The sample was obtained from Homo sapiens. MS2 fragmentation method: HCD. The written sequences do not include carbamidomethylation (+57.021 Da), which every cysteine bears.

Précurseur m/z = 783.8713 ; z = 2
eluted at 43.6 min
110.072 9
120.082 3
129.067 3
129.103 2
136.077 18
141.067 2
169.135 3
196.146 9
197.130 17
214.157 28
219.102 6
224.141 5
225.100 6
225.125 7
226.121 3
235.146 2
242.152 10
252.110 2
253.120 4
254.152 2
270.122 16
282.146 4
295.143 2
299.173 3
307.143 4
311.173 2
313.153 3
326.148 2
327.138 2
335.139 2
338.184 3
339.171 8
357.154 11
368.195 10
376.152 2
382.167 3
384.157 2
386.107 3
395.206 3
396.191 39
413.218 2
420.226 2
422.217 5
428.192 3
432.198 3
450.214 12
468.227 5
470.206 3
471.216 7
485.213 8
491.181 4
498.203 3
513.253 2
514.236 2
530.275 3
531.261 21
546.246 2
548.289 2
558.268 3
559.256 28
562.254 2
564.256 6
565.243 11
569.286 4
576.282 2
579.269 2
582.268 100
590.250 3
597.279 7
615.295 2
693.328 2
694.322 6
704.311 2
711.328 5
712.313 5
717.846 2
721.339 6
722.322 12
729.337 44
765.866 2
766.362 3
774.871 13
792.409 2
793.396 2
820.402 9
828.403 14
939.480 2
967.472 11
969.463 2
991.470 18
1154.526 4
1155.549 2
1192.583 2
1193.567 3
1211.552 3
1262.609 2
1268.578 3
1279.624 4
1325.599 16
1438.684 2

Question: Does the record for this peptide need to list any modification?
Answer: No, none.

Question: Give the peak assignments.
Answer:
m/z 582.27: y6
m/z 729.34: y7
m/z 396.19: b5-NH3
m/z 214.16: a2
m/z 559.26: b6-NH3
m/z 991.47: y9
m/z 136.08: immonium Y
m/z 270.12: y2
m/z 1325.60: y13
m/z 828.40: y8
m/z 774.87: precursor-H2O²⁺
m/z 450.21: internal PGASH
m/z 722.32: b7-NH3
m/z 357.15: y3
m/z 565.24: y6-NH3
m/z 967.47: b9-H2O
m/z 242.15: b2
m/z 110.07: immonium H
m/z 820.40: b8-H2O
m/z 339.17: b4-NH3
m/z 485.21: y5
m/z 225.13: b2-NH3
m/z 597.28: y11-H2O²⁺
m/z 721.34: b7-H2O
m/z 225.10: internal SH
m/z 564.26: y6-H2O
m/z 712.31: y7-NH3
m/z 224.14: b2-H2O
m/z 711.33: y7-H2O
m/z 282.15: b3-NH3
m/z 1279.62: b13-H2O
m/z 1154.53: y10
m/z 1268.58: y12
m/z 558.27: b6-H2O
m/z 1211.55: y11
m/z 120.08: immonium F
m/z 129.07: internal GA
m/z 299.17: b3
m/z 338.18: b4-H2O
m/z 226.12: internal PGA
m/z 313.15: internal PGAS
m/z 1193.57: b12-NH3
m/z 428.19: y4
m/z 395.21: b5-H2O
m/z 717.85: b14²⁺
m/z 252.11: y2-H2O
m/z 576.28: b6
m/z 1192.58: b12-H2O
m/z 335.14: internal GGGY
m/z 327.14: internal YY
m/z 548.29: a6
m/z 1438.68: y14
m/z 384.16: internal GYY
m/z 413.22: b5

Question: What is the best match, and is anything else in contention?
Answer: QLGGGYYVFPGASHN
Confidence: secure

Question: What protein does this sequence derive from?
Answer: Deoxynucleoside triphosphate triphosphohydrolase SAMHD1 (SAMHD1, Q9Y3Z3), residues 149 to 163.

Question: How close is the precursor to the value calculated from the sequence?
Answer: That is an error of +1.1 ppm, since the calculated m/z is 783.8704.

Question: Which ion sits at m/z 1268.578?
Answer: m/z 1268.578 represents y12, namely the last 12 residues (GGYYVFPGASHN), charge 1+.

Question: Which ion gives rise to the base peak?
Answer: Identity of m/z 582.268: y6 - the last 6 residues (PGASHN), charge 1+.